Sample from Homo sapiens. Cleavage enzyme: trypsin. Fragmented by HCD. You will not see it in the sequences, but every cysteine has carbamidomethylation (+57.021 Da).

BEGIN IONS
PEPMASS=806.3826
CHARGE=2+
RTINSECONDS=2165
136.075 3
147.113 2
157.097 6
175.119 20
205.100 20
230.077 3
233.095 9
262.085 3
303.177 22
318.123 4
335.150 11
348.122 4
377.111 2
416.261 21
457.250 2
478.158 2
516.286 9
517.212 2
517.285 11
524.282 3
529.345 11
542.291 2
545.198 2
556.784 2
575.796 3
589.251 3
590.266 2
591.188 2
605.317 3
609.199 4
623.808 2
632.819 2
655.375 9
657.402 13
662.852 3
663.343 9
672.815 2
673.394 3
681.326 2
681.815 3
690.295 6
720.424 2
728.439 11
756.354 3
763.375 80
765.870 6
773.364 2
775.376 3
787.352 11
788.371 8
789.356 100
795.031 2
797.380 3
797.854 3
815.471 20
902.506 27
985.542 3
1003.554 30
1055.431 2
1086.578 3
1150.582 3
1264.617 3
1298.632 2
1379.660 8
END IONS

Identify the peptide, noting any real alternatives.
TMDNM[+15.9949]TSSAQIIQR
Confidence: 0.90

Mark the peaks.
{"175.119": "y1", "303.177": "y2", "416.261": "y3", "529.345": "y4", "657.402": "y5", "728.439": "y6", "815.471": "y7", "902.506": "y8", "1003.554": "y9", "1150.582": "y10", "575.796": "y10++", "1264.617": "y11", "632.819": "y11++", "1379.660": "y12", "233.095": "b2", "348.122": "b3", "609.199": "b5", "985.542": "y9-H2O", "623.808": "y11-H2O++", "681.326": "y12-H2O++", "681.815": "y12-NH3++", "545.198": "b5-CH4SO", "591.188": "b5-H2O", "205.100": "a2", "797.854": "parent-NH3++", "230.077": "int(DN)", "262.085": "int(NM[+15.9949])", "377.111": "int(DNM[+15.9949])", "478.158": "int(DNM[+15.9949]T)"}

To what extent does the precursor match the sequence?
The calculated value is m/z 806.3769, and the resulting error is +7.1 ppm.

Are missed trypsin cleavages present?
Zero.

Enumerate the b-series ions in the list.
b2, b3 and b5.